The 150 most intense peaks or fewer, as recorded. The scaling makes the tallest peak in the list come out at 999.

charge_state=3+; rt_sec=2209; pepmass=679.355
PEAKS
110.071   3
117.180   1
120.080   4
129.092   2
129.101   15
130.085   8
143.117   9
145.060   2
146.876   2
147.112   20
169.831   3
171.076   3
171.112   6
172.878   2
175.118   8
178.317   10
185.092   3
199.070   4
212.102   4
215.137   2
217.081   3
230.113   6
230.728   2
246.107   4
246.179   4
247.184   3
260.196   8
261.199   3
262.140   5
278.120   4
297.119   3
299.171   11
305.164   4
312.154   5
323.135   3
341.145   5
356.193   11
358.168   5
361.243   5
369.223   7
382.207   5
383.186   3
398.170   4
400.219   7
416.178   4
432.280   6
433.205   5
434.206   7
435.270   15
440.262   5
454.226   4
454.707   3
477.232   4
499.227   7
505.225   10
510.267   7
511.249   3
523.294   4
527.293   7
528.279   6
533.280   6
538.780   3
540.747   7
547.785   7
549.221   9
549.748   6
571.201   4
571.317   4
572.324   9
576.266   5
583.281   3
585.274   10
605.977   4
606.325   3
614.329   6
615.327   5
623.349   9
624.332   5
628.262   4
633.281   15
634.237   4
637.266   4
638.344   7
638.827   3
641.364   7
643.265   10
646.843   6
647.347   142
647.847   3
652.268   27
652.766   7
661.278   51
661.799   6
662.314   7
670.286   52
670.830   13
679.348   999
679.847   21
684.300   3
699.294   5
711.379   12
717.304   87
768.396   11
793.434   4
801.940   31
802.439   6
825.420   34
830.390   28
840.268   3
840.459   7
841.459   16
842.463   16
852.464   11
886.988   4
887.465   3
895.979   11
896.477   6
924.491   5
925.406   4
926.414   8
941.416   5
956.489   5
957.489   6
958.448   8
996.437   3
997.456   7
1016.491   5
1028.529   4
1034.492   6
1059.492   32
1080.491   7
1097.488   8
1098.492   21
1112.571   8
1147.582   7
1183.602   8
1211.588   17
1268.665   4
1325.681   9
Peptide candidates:
* SGTSTPRPLSQVGGPSSAPPR (confidence 99%)
Modifications: none
Bonds covered: 13 of 20
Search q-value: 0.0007
Measured neutral mass: 2035.043 Da
Assigned peaks: b2 (145.06), y1 (175.12), b3 (246.11), y7^2 (356.19), y3 (369.22), b5-H2O (416.18), y4 (440.26), y5-NH3 (510.27), y5 (527.29), b11-H2O^2 (547.79), b12^2 (606.33), y6 (614.33), y7 (711.38), y8 (768.40), y16^2 (801.94), y16^2 13C (802.44), y9 (825.42), y17^2 (852.46), y18-NH3^2 (887.47), y18^2 (895.98), y18^2 13C (896.48), y10 (924.49), b11 (1112.57), b13 (1268.67), b14 (1325.68)

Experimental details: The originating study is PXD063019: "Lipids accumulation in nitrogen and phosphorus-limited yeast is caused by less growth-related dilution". The study covers Yarrowia lipolytica and Rhodotorula toruloides. Conditions of this sample: strain: IFO0880; material: cells; method: label-free data-dependent acquisition, Orbitrap Fusion Lumos. Digested with trypsin. MS2 fragmentation method: HCD.